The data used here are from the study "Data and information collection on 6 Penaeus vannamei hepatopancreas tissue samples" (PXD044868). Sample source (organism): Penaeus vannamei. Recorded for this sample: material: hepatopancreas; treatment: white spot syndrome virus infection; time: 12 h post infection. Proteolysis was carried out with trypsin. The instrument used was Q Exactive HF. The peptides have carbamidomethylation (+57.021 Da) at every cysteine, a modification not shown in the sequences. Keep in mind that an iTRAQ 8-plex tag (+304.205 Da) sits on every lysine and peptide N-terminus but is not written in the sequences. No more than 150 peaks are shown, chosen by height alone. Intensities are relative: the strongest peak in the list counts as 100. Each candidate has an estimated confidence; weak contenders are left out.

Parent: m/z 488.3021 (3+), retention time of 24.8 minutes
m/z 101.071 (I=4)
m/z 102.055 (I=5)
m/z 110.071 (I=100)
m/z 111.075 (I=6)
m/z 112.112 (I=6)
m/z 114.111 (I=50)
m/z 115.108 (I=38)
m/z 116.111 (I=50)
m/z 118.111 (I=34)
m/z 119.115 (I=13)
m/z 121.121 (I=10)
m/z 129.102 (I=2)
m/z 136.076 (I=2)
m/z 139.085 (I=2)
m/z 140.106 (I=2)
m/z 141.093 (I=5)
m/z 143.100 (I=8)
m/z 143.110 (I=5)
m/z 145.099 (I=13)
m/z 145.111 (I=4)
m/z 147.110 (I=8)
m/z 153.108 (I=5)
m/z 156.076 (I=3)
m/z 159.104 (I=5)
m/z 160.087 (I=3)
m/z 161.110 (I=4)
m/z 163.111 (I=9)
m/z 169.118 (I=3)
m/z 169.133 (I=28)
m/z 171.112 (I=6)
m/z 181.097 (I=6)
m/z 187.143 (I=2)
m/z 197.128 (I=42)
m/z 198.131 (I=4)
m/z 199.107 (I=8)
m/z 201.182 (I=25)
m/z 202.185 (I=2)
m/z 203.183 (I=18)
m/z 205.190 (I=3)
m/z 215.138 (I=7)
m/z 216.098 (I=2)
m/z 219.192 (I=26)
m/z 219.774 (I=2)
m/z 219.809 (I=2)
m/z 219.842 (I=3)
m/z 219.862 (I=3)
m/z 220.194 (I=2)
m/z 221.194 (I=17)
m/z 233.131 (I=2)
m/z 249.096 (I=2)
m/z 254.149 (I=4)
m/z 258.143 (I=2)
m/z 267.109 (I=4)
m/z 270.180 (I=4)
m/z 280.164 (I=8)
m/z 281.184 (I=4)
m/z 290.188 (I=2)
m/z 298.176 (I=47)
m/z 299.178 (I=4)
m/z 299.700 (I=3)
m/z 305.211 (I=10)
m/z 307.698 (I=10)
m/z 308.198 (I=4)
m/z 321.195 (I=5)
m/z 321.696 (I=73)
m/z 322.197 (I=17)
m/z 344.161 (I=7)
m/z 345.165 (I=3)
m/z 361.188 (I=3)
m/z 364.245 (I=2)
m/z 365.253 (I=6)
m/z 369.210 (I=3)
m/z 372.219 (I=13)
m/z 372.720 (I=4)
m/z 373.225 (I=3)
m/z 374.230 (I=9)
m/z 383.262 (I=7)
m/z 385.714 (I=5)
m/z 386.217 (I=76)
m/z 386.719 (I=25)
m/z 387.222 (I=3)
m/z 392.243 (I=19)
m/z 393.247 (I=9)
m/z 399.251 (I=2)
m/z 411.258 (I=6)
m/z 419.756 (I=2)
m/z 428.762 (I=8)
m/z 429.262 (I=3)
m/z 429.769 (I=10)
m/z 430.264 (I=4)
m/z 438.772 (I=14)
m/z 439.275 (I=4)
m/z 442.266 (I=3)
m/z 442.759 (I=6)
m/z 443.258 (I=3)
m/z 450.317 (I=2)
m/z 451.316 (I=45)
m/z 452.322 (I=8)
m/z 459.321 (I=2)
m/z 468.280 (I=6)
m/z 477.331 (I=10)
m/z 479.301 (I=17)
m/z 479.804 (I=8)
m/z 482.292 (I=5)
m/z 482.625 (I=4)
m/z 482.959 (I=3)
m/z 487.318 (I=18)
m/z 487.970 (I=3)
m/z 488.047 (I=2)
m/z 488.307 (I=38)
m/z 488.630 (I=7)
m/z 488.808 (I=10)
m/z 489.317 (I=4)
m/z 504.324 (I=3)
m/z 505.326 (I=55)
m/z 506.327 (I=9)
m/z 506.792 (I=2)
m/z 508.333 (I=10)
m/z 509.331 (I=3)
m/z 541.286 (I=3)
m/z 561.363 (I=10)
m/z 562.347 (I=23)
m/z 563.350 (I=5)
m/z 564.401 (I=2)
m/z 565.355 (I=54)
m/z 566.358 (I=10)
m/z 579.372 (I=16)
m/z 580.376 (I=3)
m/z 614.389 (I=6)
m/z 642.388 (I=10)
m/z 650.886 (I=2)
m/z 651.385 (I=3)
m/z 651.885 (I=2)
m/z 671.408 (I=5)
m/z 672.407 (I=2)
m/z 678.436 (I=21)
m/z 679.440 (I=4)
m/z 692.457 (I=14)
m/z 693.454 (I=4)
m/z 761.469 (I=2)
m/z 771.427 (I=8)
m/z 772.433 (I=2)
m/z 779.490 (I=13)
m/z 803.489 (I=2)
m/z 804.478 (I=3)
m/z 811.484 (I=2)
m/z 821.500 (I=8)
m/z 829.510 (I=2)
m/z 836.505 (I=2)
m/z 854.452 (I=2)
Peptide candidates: {"SLHELQK": 0.50, "SLHEIQK": 0.50}
Peak identities for the leading candidate: 110.071 imm H, 386.217 b4++, 321.696 b3++, 505.326 b2+, 116.111 tag reporter, 114.111 tag reporter, 451.316 y1+, 115.108 tag reporter, 118.111 tag reporter, 386.719 b4++ isotope, 562.347 y2-NH3+, 392.243 b1+, 322.197 b3++ isotope, 579.372 y2+, 692.457 y3+, 119.115 tag reporter, 477.331 a2+, 305.211 cleaved tag, 121.121 tag reporter, 642.388 b3+, 561.363 y2-H2O+, 393.247 b1+ isotope, 506.327 b2+ isotope, 771.427 b4+, 821.500 y4+, 452.322 y1+ isotope, 111.075 imm H isotope, 614.389 a3+, 442.759 b5++, 563.350 y2-NH3+ isotope, 102.055 imm E, 482.292 prec-H2O+++, 101.071 imm Q, 693.454 y3+ isotope, 267.109 int. HE, 482.625 prec-H2O+++ isotope, 387.222 b4++ 2nd isotope, 580.376 y2+ isotope, 482.959 prec-H2O+++ 2nd isotope, 804.478 y4-NH3+, 443.258 b5++ isotope, 506.792 b6++, 290.188 y2++, 249.096 int. HE-H2O, 364.245 a1+, 803.489 y4-H2O+, 772.433 b4+ isotope